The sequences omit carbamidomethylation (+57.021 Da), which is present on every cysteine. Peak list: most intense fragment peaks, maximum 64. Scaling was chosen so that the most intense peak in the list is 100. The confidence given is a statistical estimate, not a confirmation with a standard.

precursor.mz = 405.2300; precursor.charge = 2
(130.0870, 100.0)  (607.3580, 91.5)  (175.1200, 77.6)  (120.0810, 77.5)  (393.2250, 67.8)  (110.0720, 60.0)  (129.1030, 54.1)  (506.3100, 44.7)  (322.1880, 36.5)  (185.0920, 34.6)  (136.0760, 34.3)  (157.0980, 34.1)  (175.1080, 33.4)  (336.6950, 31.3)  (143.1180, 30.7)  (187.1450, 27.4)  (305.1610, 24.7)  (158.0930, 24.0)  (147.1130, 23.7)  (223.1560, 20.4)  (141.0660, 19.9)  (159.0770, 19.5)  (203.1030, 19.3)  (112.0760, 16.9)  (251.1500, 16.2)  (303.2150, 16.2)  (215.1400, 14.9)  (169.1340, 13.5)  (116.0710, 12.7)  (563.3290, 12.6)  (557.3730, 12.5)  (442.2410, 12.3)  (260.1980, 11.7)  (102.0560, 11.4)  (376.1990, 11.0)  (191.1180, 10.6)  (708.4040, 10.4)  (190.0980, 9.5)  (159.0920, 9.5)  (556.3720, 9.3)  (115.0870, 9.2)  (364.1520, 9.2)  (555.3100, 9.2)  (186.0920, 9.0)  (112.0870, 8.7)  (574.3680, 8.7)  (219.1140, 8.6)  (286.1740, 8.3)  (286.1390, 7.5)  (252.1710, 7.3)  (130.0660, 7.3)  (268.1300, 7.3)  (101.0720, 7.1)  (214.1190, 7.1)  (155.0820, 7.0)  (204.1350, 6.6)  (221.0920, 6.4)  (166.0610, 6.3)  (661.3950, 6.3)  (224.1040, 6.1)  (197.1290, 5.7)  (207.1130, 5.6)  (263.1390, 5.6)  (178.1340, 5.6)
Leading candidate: TTTLAFR 99%
PTMs: none; Molecular formula: C36H60N10O11; Calculated mass: 808.4443 Da; Intensity explained: 47%; Backbone bonds with an ion: 6 of 6; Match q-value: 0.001; Protein: Proteasome subunit beta (pcb-5, Q7SD84); Location: 70-76; Species: Neurospora crassa; Measured neutral mass: 808.445 Da; Cleavage: one end was not made by the enzyme; Order taken from the database: none
Fragment ions: 112.0870 Imm-R-NH3; 120.0810 Imm-F; 158.0930 y1-NH3; 175.1080 a2; 175.1200 y1; 185.0920 b2-H2O; 187.1450 internal TL-CO; 191.1180 internal AF-CO; 197.1290 internal TL-H2O; 203.1030 b2; 215.1400 internal TL; 219.1140 internal AF; 286.1390 b3-H2O; 286.1740 internal TLA; 305.1610 y2-NH3; 322.1880 y2; 376.1990 y3-NH3; 393.2250 y3; 506.3100 y4; 607.3580 y5; 708.4040 y6

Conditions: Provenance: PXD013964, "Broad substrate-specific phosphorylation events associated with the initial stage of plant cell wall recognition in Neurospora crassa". The material is from Neurospora crassa. Proteins were digested with trypsin. The spectra were recorded on Q Exactive.